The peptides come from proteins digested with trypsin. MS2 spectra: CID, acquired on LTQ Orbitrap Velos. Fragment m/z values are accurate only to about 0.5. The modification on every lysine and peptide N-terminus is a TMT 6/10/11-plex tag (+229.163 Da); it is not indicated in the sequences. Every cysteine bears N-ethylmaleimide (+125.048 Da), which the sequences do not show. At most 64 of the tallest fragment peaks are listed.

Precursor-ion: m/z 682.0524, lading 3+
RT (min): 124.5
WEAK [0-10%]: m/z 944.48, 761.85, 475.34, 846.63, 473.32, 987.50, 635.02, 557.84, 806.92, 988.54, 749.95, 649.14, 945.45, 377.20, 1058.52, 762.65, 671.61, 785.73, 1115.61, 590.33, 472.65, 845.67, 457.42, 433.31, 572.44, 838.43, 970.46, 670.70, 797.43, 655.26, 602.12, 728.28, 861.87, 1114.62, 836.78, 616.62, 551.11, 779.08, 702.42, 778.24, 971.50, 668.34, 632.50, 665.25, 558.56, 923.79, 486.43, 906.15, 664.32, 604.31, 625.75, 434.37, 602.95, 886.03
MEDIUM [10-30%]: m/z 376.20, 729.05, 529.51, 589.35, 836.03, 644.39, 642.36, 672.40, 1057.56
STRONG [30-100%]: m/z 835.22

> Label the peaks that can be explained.
y(1) = 376.20; y(2) = 475.34; y(3) = 589.35; y(4) = 702.42; y(6) = 987.50; b(5) = 797.43; b(6) = 944.48; b(7) = 1057.56; b(7)(2+) = 529.51; b(8) = 1114.62; b(12)(2+) = 835.22; y(1)+i = 377.20; y(3)+i = 590.33; b(6)+i = 945.45; b(7)+i = 1058.52

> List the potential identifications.
LNPQDFIGCLNVK 0.99

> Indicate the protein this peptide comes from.
Lipid transferase CIDEC (Cidec, P56198), residues 151 to 163.